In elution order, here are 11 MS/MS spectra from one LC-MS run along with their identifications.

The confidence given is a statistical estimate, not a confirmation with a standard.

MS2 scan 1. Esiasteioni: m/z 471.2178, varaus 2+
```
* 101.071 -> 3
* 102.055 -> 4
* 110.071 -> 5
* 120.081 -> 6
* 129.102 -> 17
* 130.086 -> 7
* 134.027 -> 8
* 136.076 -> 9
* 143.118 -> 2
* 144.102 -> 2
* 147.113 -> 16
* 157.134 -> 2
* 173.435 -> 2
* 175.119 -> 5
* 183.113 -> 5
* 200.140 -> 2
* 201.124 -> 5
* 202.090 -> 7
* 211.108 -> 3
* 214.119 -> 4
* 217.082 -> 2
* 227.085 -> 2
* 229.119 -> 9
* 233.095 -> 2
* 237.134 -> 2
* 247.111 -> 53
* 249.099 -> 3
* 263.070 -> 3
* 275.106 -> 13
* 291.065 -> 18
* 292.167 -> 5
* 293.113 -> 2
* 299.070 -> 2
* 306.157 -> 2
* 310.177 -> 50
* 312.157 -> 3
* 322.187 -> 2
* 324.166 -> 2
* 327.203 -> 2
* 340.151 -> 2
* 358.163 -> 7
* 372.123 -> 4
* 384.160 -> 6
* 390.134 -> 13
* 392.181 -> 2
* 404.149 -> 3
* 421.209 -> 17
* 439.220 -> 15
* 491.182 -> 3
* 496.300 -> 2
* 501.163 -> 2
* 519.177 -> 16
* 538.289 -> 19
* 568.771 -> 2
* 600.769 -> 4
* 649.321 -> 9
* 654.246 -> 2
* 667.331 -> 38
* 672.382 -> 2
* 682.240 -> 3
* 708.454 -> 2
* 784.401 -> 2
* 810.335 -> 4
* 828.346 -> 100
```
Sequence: IC[+58.0055]EVEYK, 90%
Organism: Mus musculus
Assignments: 102.055 E immonium | 129.102 y1-H2O+ | 130.086 y1-NH3+ | 136.076 Y immonium | 147.113 y1+ | 201.124 EV-CO internal | 211.108 EV-H2O internal | 229.119 EV internal | 247.111 a2+ | 263.070 C[+58.0055]E-CO internal | 275.106 b2+ | 291.065 C[+58.0055]E internal | 292.167 y2-H2O+ | 293.113 EY internal | 310.177 y2+ | 340.151 EVE-H2O internal | 358.163 EVE internal | 372.123 C[+58.0055]EV-H2O internal | 390.134 C[+58.0055]EV internal | 392.181 VEY internal | 404.149 b3+ | 421.209 y3-H2O+ | 439.220 y3+ | 519.177 C[+58.0055]EVE internal | 538.289 y4+ | 649.321 y5-H2O+ | 667.331 y5+ | 810.335 y6-H2O+ | 828.346 y6+

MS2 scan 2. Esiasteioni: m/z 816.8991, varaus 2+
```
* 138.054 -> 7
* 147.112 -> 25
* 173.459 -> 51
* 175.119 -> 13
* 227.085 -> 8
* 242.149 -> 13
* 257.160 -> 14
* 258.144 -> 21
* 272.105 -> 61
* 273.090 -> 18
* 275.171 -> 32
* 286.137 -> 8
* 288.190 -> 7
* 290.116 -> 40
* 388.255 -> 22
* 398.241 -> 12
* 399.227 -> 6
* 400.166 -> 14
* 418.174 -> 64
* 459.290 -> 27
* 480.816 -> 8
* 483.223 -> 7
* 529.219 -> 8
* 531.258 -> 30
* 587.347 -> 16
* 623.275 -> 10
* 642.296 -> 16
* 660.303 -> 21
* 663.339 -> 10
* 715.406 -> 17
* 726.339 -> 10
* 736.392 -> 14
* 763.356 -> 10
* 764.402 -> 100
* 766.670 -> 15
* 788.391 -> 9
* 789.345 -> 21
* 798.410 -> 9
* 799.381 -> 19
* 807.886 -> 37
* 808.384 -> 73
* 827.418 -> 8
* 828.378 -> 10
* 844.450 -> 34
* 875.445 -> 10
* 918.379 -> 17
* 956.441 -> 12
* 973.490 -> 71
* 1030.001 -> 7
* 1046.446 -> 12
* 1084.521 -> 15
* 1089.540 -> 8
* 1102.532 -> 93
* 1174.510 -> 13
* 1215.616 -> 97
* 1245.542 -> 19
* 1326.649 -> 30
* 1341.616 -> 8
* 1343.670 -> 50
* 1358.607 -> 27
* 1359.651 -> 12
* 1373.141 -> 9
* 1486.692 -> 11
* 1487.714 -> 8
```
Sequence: C[+58.0055]KQLEEEQQALQK, 90%
Organism: Mus musculus
Assignments: 147.112 y1+ | 242.149 QL internal | 257.160 y2-H2O+ | 258.144 y2-NH3+ | 272.105 b2-H2O+ | 273.090 b2-NH3+ | 275.171 y2+ | 290.116 b2+ | 388.255 y3+ | 400.166 b3-H2O+ | 418.174 b3+ | 459.290 y4+ | 531.258 b4+ | 587.347 y5+ | 623.275 b10++ | 642.296 b5-H2O+ | 660.303 b5+ | 663.339 y11-H2O++ | 715.406 y6+ | 736.392 y12++ | 789.345 b6+ | 807.886 p-H2O++ | 808.384 p-NH3++ | 827.418 y7-NH3+ | 844.450 y7+ | 918.379 b7+ | 973.490 y8+ | 1046.446 b8+ | 1084.521 y9-H2O+ | 1102.532 y9+ | 1174.510 b9+ | 1215.616 y10+ | 1245.542 b10+ | 1326.649 y11-NH3+ | 1341.616 b11-NH3+ | 1343.670 y11+ | 1358.607 b11+ | 1486.692 b12+ | 1487.714 b12+ isotope

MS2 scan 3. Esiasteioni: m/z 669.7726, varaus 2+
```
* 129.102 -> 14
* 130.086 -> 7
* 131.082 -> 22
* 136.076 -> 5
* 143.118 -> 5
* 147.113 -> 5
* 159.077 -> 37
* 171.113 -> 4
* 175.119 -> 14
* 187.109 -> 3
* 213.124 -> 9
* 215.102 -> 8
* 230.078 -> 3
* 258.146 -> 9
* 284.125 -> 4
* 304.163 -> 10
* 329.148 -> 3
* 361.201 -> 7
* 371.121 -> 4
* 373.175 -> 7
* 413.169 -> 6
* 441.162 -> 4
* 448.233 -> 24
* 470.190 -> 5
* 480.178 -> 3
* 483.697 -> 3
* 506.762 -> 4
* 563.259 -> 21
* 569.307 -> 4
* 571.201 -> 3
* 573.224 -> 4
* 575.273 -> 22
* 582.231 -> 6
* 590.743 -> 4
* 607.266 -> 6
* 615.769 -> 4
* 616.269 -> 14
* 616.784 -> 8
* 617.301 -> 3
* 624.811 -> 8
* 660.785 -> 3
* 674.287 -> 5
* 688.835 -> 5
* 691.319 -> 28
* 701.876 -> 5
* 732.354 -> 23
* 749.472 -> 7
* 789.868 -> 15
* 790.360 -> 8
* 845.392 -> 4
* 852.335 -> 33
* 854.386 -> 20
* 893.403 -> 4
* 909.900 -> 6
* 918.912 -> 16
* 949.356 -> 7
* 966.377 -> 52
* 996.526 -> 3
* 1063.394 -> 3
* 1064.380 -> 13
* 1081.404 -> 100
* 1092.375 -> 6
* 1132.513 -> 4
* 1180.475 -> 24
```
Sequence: SAVDNC[+58.0055]QDSWR, 90%
Organism: Mus musculus
Assignments: 131.082 a2+ | 143.118 AV-CO internal | 159.077 b2+ | 171.113 AV internal | 175.119 y1+ | 187.109 VD-CO internal | 215.102 VD internal | 230.078 DN internal | 258.146 b3+ | 329.148 VDN internal | 361.201 y2+ | 373.175 b4+ | 448.233 y3+ | 470.190 b5-NH3+ | 483.697 y7++ | 563.259 y4+ | 582.231 y9-NH3++ | 590.743 y9++ | 674.287 y5-NH3+ | 691.319 y5+ | 852.335 y6+ | 949.356 y7-NH3+ | 966.377 y7+ | 1063.394 y8-H2O+ | 1064.380 y8-NH3+ | 1081.404 y8+ | 1180.475 y9+

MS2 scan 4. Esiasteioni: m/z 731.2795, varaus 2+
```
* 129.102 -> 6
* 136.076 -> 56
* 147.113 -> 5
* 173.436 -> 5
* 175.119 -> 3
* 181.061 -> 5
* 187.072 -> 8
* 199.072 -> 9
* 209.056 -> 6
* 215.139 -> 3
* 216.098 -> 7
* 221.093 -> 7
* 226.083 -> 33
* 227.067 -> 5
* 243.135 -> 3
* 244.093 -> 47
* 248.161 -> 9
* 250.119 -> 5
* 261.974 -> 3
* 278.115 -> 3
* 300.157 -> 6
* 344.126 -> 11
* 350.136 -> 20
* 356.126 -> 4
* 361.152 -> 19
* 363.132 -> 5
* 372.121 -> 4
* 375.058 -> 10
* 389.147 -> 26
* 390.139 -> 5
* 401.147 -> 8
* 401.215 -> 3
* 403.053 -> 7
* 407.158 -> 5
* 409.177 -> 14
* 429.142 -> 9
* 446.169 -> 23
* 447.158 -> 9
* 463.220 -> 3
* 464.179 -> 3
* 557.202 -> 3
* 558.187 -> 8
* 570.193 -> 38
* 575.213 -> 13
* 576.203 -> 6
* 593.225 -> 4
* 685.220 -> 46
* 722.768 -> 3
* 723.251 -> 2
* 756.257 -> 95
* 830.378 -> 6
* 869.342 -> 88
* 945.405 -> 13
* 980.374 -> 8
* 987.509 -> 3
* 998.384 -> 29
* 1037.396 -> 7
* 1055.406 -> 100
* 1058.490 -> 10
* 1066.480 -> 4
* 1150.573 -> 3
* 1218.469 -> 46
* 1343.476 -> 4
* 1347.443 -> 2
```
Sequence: ENYGELADC[+58.0055]C[+58.0055]TK, 90%
Organism: Mus musculus
Assignments: 129.102 y1-H2O+ | 136.076 Y immonium | 147.113 y1+ | 187.072 GE internal | 215.139 EL-CO internal | 216.098 a2+ | 221.093 YG internal | 226.083 b2-H2O+ | 227.067 b2-NH3+ | 243.135 EL internal | 244.093 b2+ | 248.161 y2+ | 250.119 NY-CO internal | 278.115 NY internal | 300.157 GEL internal | 350.136 YGE internal | 389.147 b3-H2O+ | 407.158 b3+ | 409.177 y3+ | 446.169 b4-H2O+ | 463.220 YGEL internal | 464.179 b4+ | 570.193 y4+ | 575.213 b5-H2O+ | 593.225 b5+ | 685.220 y5+ | 722.768 p-NH3++ | 756.257 y6+ | 869.342 y7+ | 980.374 y8-H2O+ | 998.384 y8+ | 1037.396 y9-H2O+ | 1055.406 y9+ | 1218.469 y10+

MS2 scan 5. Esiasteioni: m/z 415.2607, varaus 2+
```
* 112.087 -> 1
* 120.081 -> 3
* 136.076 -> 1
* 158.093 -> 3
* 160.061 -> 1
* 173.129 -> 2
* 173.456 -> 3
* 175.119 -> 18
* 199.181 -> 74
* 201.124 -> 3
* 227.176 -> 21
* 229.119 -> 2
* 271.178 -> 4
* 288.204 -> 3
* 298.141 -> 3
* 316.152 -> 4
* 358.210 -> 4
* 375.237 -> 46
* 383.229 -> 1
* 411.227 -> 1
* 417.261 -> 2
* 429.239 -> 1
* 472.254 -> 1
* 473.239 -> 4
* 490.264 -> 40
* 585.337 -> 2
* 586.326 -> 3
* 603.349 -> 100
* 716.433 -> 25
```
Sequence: LLIDSLR, 98%
Calculated mass: 828.5069 Da
Precursor error: -0.1 ppm
Residues the ladder does not order: none
Assignments: 112.087 R-NH3 immonium | 158.093 y1-NH3+ | 173.129 SL-CO internal | 175.119 y1+ | 199.181 a2+ | 201.124 SL internal | 227.176 b2+ | 229.119 ID internal | 271.178 y2-NH3+ | 288.204 y2+ | 298.141 IDS-H2O internal | 316.152 IDS internal | 358.210 y3-NH3+ | 375.237 y3+ | 429.239 LIDS internal | 472.254 y4-H2O+ | 473.239 y4-NH3+ | 490.264 y4+ | 585.337 y5-H2O+ | 586.326 y5-NH3+ | 603.349 y5+ | 716.433 y6+

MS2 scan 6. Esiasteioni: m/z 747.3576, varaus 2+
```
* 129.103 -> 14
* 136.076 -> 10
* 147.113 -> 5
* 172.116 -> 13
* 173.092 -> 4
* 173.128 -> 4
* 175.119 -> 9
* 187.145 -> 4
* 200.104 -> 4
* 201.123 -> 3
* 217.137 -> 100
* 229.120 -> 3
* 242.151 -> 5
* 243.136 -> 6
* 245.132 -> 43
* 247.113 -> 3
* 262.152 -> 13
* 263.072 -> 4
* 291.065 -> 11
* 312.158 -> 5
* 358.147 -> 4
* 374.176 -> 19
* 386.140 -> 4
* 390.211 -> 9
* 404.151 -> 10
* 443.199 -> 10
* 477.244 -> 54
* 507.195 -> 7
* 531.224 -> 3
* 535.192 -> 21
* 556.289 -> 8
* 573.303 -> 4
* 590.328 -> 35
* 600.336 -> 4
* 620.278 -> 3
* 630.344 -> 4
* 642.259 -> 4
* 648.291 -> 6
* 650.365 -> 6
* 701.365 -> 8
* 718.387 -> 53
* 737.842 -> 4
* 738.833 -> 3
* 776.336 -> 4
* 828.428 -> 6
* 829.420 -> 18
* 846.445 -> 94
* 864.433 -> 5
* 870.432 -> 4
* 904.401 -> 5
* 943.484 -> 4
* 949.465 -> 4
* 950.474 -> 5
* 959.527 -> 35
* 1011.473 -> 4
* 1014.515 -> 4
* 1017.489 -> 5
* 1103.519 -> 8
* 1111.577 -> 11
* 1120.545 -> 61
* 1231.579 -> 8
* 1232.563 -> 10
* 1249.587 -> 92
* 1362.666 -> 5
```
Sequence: MIEC[+58.0055]IQQLSQSR, 90%
Organism: Mus musculus
Assignments: 173.128 LS-CO internal | 175.119 y1+ | 201.123 LS internal | 217.137 a2+ | 242.151 IQ internal | 243.136 IE internal | 245.132 b2+ | 262.152 y2+ | 263.072 EC[+58.0055]-CO internal | 291.065 EC[+58.0055] internal | 374.176 b3+ | 386.140 IEC[+58.0055]-H2O internal | 390.211 y3+ | 404.151 IEC[+58.0055] internal | 477.244 y4+ | 507.195 a4+ | 531.224 C[+58.0055]IQQ internal | 535.192 b4+ | 573.303 y5-NH3+ | 590.328 y5+ | 701.365 y6-NH3+ | 718.387 y6+ | 776.336 b6+ | 828.428 y7-H2O+ | 829.420 y7-NH3+ | 846.445 y7+ | 904.401 b7+ | 959.527 y8+ | 1017.489 b8+ | 1103.519 y9-NH3+ | 1120.545 y9+ | 1231.579 y10-H2O+ | 1232.563 b10+ | 1249.587 y10+ | 1362.666 y11+

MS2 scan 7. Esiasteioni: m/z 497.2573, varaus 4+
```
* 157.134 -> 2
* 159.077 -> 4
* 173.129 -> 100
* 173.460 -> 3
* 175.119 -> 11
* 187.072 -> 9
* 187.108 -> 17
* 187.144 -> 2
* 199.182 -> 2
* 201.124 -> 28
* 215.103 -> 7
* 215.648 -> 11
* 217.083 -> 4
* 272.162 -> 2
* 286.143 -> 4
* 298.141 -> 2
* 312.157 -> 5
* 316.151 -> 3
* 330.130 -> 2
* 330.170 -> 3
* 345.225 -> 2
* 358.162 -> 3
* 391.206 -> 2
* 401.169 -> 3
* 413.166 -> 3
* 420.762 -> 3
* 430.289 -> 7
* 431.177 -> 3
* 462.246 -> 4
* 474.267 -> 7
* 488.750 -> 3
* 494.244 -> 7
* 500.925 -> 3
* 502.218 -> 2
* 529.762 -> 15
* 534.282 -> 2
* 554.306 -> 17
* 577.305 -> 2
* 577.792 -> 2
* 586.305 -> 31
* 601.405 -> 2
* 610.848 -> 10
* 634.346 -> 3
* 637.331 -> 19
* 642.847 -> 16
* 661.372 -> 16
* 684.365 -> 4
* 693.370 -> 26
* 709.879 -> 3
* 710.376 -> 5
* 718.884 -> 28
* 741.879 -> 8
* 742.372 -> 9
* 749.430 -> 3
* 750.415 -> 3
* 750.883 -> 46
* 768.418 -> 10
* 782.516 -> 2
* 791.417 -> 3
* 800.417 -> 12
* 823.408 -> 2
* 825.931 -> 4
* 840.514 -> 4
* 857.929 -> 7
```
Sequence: SLADVDTILAHTM[Oxidation]GDVRR, 99%
Calculated mass: 1985.0000 Da
Precursor error: +0.0 ppm
Organism: Mus musculus
Residues the ladder does not order: S1-L2, H11-D15, V16-R17
Assignments: 159.077 AD-CO internal | 173.129 a2+ | 175.119 y1+ | 187.072 AD internal | 187.108 DV-CO internal | 201.124 b2+ | 215.103 DV internal | 215.648 y3++ | 217.083 DT internal | 272.162 b3+ | 286.143 ADV internal | 298.141 VDT-H2O internal | 312.157 DTI-H2O internal | 316.151 VDT internal | 330.130 DVD internal | 330.170 DTI internal | 391.206 y10+++ | 401.169 ADVD internal | 430.289 y3+ | 431.177 DVDT internal | 462.246 y8-CH4SO++ | 494.244 y8++ | 500.925 y13+++ | 529.762 y9++ | 554.306 y10-CH4SO++ | 577.305 y10-H2O++ | 577.792 y10-NH3++ | 586.305 y10++ | 610.848 y11-CH4SO++ | 642.847 y11++ | 661.372 y12-CH4SO++ | 684.365 y12-H2O++ | 693.370 y12++ | 718.884 y13-CH4SO++ | 741.879 y13-H2O++ | 742.372 y13-NH3++ | 750.883 y13++ | 768.418 y14-CH4SO++ | 791.417 y14-H2O++ | 800.417 y14++ | 825.931 y15-CH4SO++ | 857.929 y15++

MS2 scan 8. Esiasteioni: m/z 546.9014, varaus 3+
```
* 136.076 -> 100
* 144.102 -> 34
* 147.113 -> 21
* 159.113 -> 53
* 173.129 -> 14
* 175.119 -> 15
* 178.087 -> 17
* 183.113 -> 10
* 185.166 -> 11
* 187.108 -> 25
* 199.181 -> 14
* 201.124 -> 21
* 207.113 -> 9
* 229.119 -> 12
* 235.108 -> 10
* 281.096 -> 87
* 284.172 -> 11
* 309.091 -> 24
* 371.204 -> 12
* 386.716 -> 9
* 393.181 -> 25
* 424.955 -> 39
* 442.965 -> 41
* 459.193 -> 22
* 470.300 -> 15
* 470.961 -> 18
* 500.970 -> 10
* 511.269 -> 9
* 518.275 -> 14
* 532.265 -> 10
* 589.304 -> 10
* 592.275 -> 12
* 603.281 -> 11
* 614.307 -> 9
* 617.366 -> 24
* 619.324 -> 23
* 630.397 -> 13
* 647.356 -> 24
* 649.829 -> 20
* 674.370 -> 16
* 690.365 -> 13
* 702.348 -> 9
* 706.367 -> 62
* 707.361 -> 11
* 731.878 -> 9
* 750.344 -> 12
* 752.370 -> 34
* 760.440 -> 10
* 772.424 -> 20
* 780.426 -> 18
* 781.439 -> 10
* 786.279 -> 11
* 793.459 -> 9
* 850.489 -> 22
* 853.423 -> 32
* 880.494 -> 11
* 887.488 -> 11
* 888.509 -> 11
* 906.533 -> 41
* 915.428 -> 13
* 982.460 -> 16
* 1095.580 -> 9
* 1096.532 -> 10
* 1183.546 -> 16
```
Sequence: FC[+58.0055]FSNEFSTFSHK, 90%
Organism: Mus musculus
Assignments: 147.113 y1+ | 281.096 a2+ | 284.172 y2+ | 309.091 b2+ | 371.204 y3+ | 518.275 y4+ | 592.275 y10++ | 619.324 y5+ | 786.279 b6+ | 853.423 y7+ | 982.460 y8+ | 1183.546 y10+

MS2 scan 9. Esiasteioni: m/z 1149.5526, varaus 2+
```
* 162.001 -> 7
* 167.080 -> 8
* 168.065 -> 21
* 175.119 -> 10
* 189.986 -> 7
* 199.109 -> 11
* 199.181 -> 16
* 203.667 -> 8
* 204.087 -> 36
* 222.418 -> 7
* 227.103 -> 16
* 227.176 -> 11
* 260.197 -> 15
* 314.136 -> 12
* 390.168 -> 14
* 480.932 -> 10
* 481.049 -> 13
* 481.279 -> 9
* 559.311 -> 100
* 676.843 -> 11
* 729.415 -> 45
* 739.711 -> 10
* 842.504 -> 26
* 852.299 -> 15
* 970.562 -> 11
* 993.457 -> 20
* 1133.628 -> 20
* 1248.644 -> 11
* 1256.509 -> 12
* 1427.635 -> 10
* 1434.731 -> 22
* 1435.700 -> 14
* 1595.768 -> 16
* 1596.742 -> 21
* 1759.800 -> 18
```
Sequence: ILSPEYC[+58.0055]WDYQIGLPSDIK, 90%
Organism: Mus musculus
Assignments: 199.109 PE-CO internal | 199.181 a2+ | 227.103 PE internal | 227.176 b2+ | 260.197 y2+ | 314.136 SPE internal | 390.168 PEY internal | 559.311 y5+ | 729.415 y7+ | 842.504 y8+ | 852.299 PEYC[+58.0055]WD internal | 970.562 y9+ | 1133.628 y10+ | 1248.644 y11+ | 1434.731 y12+ | 1595.768 y13+

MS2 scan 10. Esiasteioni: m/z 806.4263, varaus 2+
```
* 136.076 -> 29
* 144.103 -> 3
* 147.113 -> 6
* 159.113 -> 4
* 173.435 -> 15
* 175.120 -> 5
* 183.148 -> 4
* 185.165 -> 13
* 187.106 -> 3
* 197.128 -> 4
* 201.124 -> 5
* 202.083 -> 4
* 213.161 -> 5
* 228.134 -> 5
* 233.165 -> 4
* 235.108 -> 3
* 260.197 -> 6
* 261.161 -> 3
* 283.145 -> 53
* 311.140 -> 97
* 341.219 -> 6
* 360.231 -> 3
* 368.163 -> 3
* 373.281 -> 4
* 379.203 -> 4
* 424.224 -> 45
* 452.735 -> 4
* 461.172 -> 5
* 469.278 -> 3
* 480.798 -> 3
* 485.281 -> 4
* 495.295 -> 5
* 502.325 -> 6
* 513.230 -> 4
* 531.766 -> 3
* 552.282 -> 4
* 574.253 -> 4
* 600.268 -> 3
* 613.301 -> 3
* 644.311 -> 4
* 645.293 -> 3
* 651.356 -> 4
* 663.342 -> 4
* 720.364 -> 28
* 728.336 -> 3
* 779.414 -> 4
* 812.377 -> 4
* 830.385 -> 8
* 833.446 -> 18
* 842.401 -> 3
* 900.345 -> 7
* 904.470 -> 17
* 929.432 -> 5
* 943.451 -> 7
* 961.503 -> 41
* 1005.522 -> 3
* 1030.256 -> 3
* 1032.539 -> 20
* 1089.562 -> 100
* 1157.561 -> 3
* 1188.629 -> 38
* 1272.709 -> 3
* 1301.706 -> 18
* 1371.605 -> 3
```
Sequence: YFLVGAGAIGC[+58.0055]ELLK, 90%
Assignments: 136.076 Y immonium | 147.113 y1+ | 185.165 LV-CO internal | 213.161 LV internal | 228.134 VGA internal | 233.165 FL-CO internal | 260.197 y2+ | 261.161 FL internal | 283.145 a2+ | 311.140 b2+ | 341.219 LVGA internal | 360.231 FLV internal | 373.281 y3+ | 424.224 b3+ | 461.172 IGC[+58.0055]E internal | 502.325 y4+ | 651.356 b6+ | 663.342 y5+ | 720.364 y6+ | 779.414 b8+ | 833.446 y7+ | 961.503 y9+ | 1032.539 y10+ | 1089.562 y11+ | 1188.629 y12+ | 1301.706 y13+

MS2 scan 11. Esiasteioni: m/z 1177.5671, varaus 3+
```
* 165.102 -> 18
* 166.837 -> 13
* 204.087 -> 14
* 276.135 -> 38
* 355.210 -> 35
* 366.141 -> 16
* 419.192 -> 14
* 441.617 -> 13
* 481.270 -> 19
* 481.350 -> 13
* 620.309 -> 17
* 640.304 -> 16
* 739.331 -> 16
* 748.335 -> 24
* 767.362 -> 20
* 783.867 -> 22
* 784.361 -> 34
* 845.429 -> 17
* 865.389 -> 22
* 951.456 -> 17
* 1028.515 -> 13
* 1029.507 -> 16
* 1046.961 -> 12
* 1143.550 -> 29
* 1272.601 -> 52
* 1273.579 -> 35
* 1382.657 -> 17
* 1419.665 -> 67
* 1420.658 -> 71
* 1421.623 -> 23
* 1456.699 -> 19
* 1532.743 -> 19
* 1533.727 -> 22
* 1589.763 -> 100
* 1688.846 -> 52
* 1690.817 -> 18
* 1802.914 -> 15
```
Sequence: FQSSAVM[+15.9949]ALQEASEAYLVGLFEDTNLC[+58.0055]AIHAK, 90%
Assignments: 276.135 b2+ | 355.210 y3+ | 620.309 b6+ | 767.362 b7+ | 951.456 b9+ | 1028.515 y9+ | 1029.507 y9+ isotope | 1143.550 y10+ | 1272.601 y11+ | 1382.657 y25++ | 1419.665 y12+ | 1420.658 y12+ isotope | 1532.743 y13+ | 1533.727 y13+ isotope | 1589.763 y14+ | 1688.846 y15+

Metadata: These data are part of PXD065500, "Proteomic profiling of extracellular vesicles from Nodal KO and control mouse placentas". Sample species: Mus musculus. Cleavage enzyme: trypsin. Instrument used: Orbitrap Fusion.